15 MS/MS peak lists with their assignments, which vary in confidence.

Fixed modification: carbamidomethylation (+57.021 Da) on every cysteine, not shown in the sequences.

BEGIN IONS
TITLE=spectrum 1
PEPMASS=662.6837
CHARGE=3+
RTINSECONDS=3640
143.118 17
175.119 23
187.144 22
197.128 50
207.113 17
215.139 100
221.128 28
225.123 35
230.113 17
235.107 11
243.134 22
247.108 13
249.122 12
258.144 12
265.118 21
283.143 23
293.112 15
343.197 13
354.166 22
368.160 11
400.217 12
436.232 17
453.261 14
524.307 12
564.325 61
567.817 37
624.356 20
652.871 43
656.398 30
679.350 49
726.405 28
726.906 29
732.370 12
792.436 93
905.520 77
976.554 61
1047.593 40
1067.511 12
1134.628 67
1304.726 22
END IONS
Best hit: ELEYFGLSAAILDKNFR
P(correct): 99%
Other contenders: nothing close
Matched intensity: 79%
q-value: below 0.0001
Marked peaks:
mz,ion
175.119,y1
215.139,a2
225.123,b2-H2O
230.113,internal SAA
243.134,b2
258.144,internal GLS
265.118,internal EY-CO
293.112,internal EY
343.197,internal LSAA
354.166,b3-H2O
368.160,internal YFG
436.232,y3
453.261,y7²⁺
524.307,y9²⁺
564.325,y4
567.817,y10²⁺
624.356,y11²⁺
652.871,y12²⁺
679.350,y5
726.405,y13²⁺
726.906,y13²⁺ M+1
792.436,y6
905.520,y7
976.554,y8
1047.593,y9
1134.628,y10
1304.726,y12

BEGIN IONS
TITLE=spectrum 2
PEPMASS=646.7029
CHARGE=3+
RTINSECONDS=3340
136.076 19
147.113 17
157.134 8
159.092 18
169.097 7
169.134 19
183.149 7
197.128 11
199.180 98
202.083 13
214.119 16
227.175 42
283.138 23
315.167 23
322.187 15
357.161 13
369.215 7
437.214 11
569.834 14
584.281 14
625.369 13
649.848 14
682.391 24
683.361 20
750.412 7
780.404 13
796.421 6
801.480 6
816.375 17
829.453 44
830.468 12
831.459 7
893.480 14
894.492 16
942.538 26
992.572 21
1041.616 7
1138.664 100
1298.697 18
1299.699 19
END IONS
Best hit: LIVNSLCPVIFGHELVK
P(correct): 99%
Other contenders: nothing close
Matched intensity: 68%
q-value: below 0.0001
Marked peaks:
mz,ion
147.113,y1
169.134,internal PV-CO
197.128,internal PV
199.180,a2
202.083,internal NS
214.119,internal VN
227.175,b2
315.167,internal NSL
357.161,internal CPV
437.214,internal GHEL
569.834,y10²⁺
625.369,y5
649.848,y11²⁺
682.391,y6
829.453,y7
942.538,y8
1041.616,y9
1138.664,y10
1298.697,y11
1299.699,y11 M+1

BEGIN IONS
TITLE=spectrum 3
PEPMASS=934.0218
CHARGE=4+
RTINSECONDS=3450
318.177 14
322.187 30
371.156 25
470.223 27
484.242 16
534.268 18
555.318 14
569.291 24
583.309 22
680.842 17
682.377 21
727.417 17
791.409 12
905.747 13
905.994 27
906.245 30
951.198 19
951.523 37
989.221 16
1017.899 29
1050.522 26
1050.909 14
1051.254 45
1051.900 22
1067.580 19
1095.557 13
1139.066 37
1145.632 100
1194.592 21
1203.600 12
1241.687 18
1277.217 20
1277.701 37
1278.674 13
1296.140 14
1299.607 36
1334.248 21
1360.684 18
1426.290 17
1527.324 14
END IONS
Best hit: LPSGEVVSIGQLASLAQRPVANAGGSKPLTFQIQGNK
P(correct): 90%
Other contenders: nothing close
Matched intensity: 52%
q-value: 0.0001
Marked peaks:
mz,ion
318.177,y3
371.156,internal PSGE
470.223,internal PSGEV
484.242,b5
555.318,a6
569.291,internal PSGEVV
583.309,b6
682.377,b7
905.747,y36⁴⁺
905.994,y36⁴⁺ M+1
906.245,y36⁴⁺ M+2
951.198,y28³⁺
1017.899,y30³⁺
1050.909,y31³⁺
1067.580,b11
1145.632,y10
1241.687,y24²⁺
1277.217,y25²⁺
1334.248,b28-H2O²⁺
1426.290,y28²⁺

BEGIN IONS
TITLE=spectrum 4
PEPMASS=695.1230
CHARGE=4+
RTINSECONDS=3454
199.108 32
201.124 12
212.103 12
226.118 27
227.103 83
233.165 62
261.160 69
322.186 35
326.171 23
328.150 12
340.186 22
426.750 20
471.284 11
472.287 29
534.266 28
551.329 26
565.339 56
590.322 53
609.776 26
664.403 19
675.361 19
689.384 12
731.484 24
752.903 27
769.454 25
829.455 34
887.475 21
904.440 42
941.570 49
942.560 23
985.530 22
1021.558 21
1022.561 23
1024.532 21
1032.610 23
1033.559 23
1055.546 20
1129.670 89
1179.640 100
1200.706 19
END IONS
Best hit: LFVPQESDTLFYHAPPLSAITFKR
P(correct): 90%
Other contenders: nothing close
Matched intensity: 27%
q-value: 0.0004
Marked peaks:
mz,ion
233.165,a2
261.160,b2
551.329,y4
565.339,y10²⁺
1032.610,y9
1129.670,y10
1200.706,y11

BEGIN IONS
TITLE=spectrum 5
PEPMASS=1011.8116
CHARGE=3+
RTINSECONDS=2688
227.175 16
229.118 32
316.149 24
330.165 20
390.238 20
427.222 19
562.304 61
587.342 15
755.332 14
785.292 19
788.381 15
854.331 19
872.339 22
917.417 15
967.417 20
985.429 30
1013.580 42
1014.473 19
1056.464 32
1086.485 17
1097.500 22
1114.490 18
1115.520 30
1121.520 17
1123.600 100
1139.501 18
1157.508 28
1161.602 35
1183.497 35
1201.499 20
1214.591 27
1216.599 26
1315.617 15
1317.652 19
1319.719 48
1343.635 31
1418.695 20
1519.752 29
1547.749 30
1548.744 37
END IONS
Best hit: IDTPPACTEESIATPSEIKTENDTVESV
P(correct): 90%
Other contenders: nothing close
Matched intensity: 35%
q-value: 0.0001
Marked peaks:
mz,ion
229.118,b2
316.149,y3-H2O
330.165,b3
427.222,b4
755.332,b7
967.417,b9-H2O
985.429,b9
1114.490,b10
1121.520,y10
1183.497,b11-H2O
1201.499,b11
1216.599,y11-H2O
1343.635,y25-H2O²⁺
1547.749,y14
1548.744,y14 M+1

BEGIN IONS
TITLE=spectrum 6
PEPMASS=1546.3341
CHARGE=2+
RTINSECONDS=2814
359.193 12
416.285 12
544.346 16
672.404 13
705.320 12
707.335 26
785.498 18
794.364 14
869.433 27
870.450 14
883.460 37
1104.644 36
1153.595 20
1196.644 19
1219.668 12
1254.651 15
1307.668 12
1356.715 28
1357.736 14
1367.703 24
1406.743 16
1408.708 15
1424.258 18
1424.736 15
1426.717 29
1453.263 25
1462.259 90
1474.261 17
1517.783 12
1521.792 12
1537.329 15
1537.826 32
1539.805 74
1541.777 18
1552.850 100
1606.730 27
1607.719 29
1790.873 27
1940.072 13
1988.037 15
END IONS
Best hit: STGLILDSGATHTTAIPVHDGYVLQQGIVK
P(correct): 90%
Other contenders: nothing close
Matched intensity: 50%
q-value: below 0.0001
Marked peaks:
mz,ion
359.193,b4
416.285,y4
544.346,y5
672.404,y6
785.498,y7
1104.644,y10
1153.595,b12
1196.644,y23²⁺
1219.668,y11
1254.651,b13
1356.715,y12
1408.708,b15-H2O
1426.717,b15
1521.792,b16-H2O
1537.329,parent-H2O²⁺
1537.826,parent-NH3²⁺
1539.805,b16
1552.850,y14
1988.037,b20

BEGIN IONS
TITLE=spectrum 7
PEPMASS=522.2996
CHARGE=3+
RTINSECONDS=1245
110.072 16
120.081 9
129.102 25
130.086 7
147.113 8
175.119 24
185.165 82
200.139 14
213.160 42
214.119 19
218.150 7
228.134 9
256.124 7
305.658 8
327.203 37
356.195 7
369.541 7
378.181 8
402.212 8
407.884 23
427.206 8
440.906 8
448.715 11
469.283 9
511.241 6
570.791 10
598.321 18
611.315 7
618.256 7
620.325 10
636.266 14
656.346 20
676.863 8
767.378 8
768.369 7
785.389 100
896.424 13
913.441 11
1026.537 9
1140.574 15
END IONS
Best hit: IVIVPSLNPDGRER
P(correct): 90%
Other contenders: nothing close
Matched intensity: 30%
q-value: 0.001
Marked peaks:
mz,ion
175.119,y1
185.165,a2
213.160,b2
570.791,y10²⁺
611.315,y11-H2O²⁺
620.325,y11²⁺
676.863,y12²⁺
1140.574,y10

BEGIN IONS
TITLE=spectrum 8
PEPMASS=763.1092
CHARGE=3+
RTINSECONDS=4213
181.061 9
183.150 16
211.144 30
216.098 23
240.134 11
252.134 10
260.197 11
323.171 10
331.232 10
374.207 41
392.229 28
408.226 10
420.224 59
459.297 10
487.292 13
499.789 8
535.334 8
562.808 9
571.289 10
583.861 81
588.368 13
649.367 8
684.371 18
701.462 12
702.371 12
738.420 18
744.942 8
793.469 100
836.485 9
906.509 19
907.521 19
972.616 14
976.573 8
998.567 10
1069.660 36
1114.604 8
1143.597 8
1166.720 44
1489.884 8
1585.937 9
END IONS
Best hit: SQPLYLPPGPAPPSALLSGLALK
P(correct): 90%
Other contenders: nothing close
Matched intensity: 76%
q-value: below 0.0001
Marked peaks:
mz,ion
183.150,internal PL-CO
211.144,internal PL
216.098,b2
252.134,internal PPG
260.197,y2
323.171,internal PGPA
331.232,y3
374.207,internal PLY
408.226,b4-H2O
420.224,internal PPGPA
487.292,internal PLYL
535.334,y11²⁺
571.289,b5-H2O
583.861,y12²⁺
588.368,y6
684.371,b6-H2O
701.462,y7
702.371,b6
744.942,y16²⁺
793.469,y17²⁺
972.616,y10
1069.660,y11
1166.720,y12
1585.937,y17

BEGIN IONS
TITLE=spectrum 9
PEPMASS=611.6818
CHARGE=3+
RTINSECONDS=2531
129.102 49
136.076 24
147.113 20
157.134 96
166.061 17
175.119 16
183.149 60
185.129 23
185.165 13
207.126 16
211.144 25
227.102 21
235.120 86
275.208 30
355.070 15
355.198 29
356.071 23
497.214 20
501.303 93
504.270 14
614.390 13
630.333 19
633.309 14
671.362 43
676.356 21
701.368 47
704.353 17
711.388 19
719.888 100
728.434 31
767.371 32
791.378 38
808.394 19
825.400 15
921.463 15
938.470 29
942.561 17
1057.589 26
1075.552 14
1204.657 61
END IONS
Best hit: ALPLPHFDTINLPEKK
P(correct): 99%
Other contenders: nothing close
Matched intensity: 67%
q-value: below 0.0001
Marked peaks:
mz,ion
129.102,y1-H2O
147.113,y1
157.134,a2
183.149,internal LP-CO
185.129,b2
207.126,internal PH-CO
211.144,internal LP
227.102,internal PE
235.120,internal PH
275.208,y2
355.198,internal PEK
497.214,internal PHFD
501.303,y4
614.390,y5
671.362,y11²⁺
719.888,y12²⁺
728.434,y6
942.561,y8
1057.589,y9
1204.657,y10

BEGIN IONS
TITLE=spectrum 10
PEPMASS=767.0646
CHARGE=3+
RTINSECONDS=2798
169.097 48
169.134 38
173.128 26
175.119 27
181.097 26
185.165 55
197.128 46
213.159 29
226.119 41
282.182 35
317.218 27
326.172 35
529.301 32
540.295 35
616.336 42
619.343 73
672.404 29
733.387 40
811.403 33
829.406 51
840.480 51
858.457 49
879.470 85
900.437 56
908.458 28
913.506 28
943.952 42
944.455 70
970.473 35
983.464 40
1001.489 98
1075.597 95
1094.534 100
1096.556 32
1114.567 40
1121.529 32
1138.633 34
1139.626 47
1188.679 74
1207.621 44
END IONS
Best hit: LVSLPVEYSSDDKIFQTETK
P(correct): 60%
Other contenders: nothing close
Marked peaks:
mz,ion
185.165,a2
213.159,b2
282.182,b3-H2O
943.952,y16²⁺
944.455,y16²⁺ M+1

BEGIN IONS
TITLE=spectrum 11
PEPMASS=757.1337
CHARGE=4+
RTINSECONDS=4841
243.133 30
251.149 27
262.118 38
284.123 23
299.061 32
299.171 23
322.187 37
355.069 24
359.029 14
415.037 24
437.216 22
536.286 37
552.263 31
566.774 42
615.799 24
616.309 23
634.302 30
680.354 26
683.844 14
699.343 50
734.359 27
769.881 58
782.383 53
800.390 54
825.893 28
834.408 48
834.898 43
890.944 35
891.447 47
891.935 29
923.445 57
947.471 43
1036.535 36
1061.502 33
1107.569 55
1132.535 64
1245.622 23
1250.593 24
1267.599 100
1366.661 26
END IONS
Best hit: LHADVYTFNALIEATVCAINEKFEEK
P(correct): 99%
Other contenders: nothing close
Matched intensity: 82%
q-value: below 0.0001
Marked peaks:
mz,ion
243.133,internal IE
251.149,b2
262.118,internal FN
299.171,internal NAL
322.187,b3
437.216,b4
536.286,b5
552.263,y4
566.774,b10²⁺
634.302,y10²⁺
680.354,y5
683.844,y11²⁺
699.343,b6
734.359,y12²⁺
769.881,y13²⁺
782.383,b7-H2O
800.390,b7
825.893,y14-NH3²⁺
834.408,y14²⁺
890.944,y15²⁺
891.447,y15²⁺ M+1
923.445,y7
947.471,b8
1036.535,y8
1061.502,b9
1107.569,y9
1132.535,b10
1245.622,b11
1267.599,y10
1366.661,y11

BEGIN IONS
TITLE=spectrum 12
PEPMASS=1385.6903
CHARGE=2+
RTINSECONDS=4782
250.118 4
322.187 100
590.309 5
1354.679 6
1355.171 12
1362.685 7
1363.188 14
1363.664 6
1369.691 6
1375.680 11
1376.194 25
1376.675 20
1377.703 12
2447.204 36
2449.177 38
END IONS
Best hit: HAIGNRKGCGEQVLSSVSENVEPFR
P(correct): 60%
Other contenders: nothing close
Marked peaks:
mz,ion
322.187,b3
1363.664,y12
1376.675,parent-H2O²⁺
2449.177,b23

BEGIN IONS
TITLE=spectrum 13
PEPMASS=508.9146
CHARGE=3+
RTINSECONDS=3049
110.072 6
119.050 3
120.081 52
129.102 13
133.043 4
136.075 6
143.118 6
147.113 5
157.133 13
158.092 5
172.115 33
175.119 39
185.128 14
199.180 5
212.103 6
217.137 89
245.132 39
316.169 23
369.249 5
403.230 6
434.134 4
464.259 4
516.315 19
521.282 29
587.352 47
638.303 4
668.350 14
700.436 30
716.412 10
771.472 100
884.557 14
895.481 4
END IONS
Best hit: CSDAVPGGLFGFAAR
P(correct): 90%
Other contenders: nothing close
Matched intensity: 25%
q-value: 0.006
Marked peaks:
mz,ion
120.081,immonium F
133.043,a1
158.092,y1-NH3
175.119,y1
212.103,internal PGG
434.134,b4
464.259,y4
521.282,y5
668.350,y6
895.481,y9

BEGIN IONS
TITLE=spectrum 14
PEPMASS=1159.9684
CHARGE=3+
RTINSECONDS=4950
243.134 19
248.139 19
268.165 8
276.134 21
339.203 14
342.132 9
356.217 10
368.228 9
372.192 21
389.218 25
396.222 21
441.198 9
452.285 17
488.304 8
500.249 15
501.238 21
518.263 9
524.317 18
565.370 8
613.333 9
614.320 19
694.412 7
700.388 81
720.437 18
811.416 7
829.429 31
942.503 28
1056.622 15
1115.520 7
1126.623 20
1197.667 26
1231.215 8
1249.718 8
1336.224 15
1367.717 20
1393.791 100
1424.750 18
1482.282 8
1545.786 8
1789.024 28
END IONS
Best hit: QFLELLNCLM[Oxidation]SPVKPQGIPVAALLEPDEVLK
P(correct): 90%
Other contenders: nothing close
Matched intensity: 82%
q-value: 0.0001
Marked peaks:
mz,ion
243.134,internal LE
248.139,a2
268.165,internal GIP
276.134,b2
339.203,internal PVAA
342.132,internal EPD
356.217,internal LEL
372.192,b3-NH3
389.218,b3
396.222,internal PQGI
441.198,internal PDEV
452.285,internal PVAAL
488.304,y4
500.249,b4-H2O
501.238,b4-NH3
518.263,b4
565.370,internal PVAALL
613.333,b5-H2O
614.320,b5-NH3
700.388,y6
811.416,y7-H2O
829.429,y7
942.503,y8
1126.623,y10
1197.667,y11
1367.717,y25²⁺
1393.791,y13
1789.024,y17

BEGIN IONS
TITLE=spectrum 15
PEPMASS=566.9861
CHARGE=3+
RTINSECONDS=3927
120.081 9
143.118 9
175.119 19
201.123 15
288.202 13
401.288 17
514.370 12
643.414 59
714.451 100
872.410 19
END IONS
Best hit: QNGTVVGTDIAELLLR
P(correct): 90%
Other contenders: nothing close
Matched intensity: 93%
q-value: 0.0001
Marked peaks:
mz,ion
175.119,y1
201.123,internal TV
288.202,y2
401.288,y3
514.370,y4
643.414,y5
714.451,y6
872.410,b9

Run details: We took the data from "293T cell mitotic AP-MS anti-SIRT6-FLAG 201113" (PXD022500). Species of origin: Homo sapiens. Paclitaxel-arrested 293T cells lysed, anti-FLAG immunoprecipitation, SDS-PAGE, in-gel tryptic digestion; nano-LC C18 120 min gradient, Q Exactive HF-X DDA, ion trap CID MS/MS; Sequest HT/Proteome Discoverer and SAINT scoring. Conditions of this sample: strain: HEK293T; material: cells; treatment: paclitaxel (mitotic arrest); time: mitosis; medium: DMEM with 10% fetal bovine serum; extract: anti-FLAG immunoprecipitation, in-gel digest. Peptides were produced with trypsin as the protease. Fragmentation used: HCD.